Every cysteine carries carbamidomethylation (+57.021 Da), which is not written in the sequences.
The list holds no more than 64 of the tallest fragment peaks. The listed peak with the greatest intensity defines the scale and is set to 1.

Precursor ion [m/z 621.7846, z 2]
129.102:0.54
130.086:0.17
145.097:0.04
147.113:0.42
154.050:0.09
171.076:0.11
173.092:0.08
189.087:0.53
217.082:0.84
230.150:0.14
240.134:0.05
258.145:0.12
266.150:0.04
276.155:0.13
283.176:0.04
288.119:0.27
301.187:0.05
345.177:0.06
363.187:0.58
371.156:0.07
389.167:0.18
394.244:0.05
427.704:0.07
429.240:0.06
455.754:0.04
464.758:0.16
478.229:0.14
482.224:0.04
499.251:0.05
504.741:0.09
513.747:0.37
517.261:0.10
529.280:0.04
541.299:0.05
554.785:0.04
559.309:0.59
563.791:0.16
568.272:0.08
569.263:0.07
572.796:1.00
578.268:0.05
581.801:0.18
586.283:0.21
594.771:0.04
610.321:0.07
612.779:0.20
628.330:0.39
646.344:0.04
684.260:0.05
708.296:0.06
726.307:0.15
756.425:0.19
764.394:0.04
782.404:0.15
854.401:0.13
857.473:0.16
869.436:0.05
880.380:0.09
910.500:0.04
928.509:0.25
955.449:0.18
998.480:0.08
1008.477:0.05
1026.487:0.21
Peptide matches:
1. SEATKS(ph)PVSEK 99%
Modifications: phosphorylation on S6
Mass error: +0.5 ppm
Intensity explained: 90%
Backbone bonds with an ion: 9 of 10
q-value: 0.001
From protein: Neurofilament protein (NF220, Q25388)
Residues: 733-743
Peak annotations:
y1+ +K 147.11
y2+ +E 276.16
y3+ +S 363.19
y5+ +PV 559.31
y6+ +S(ph) 726.31
y7+ +K 854.40
y7++ 427.70
y8+ +T 955.45
y8++ 478.23
y9+ +A 1026.49
y9++ 513.75
y10++ +E 578.27
b2+ +SE 217.08
b3+ +A 288.12
b4+ +T 389.17
b5+ +K 517.26
b6+ +S(ph) 684.26
b8+ +PV 880.38
y1-H2O+ 129.10
y1-NH3+ 130.09
y2-H2O+ 258.15
y3-H2O+ 345.18
y5-H2O+ 541.30
y6-H3PO4+ 628.33
y6-H2O+ 708.30
y7-H3PO4+ 756.43
y8-H3PO4+ 857.47
y8-H3PO4++ 429.24
y9-H3PO4+ 928.51
y9-H2O+ 1008.48
y9-H3PO4++ 464.76
y9-H2O++ 504.74
y10-H3PO4++ 529.28
y10-H2O++ 569.26
b4-H2O+ 371.16
b5-H2O+ 499.25
b6-H3PO4+ 586.28
b8-H3PO4+ 782.40
b9-H3PO4+ 869.44
b10-H3PO4+ 998.48
a2+ 189.09
precursor-H3PO4++ 572.80
precursor-H2O++ 612.78
internal-AT-CO 145.10
internal-AT 173.09
internal-TK 230.15
internal-ATK-H2O 283.18
internal-ATK 301.19

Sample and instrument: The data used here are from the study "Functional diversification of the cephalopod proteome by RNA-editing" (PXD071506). Species listed for the study: Homo sapiens and Doryteuthis pealeii. The proteins underwent trypsin digestion. For these measurements the instrument was Orbitrap Exploris 480 and fragmentation was done by HCD.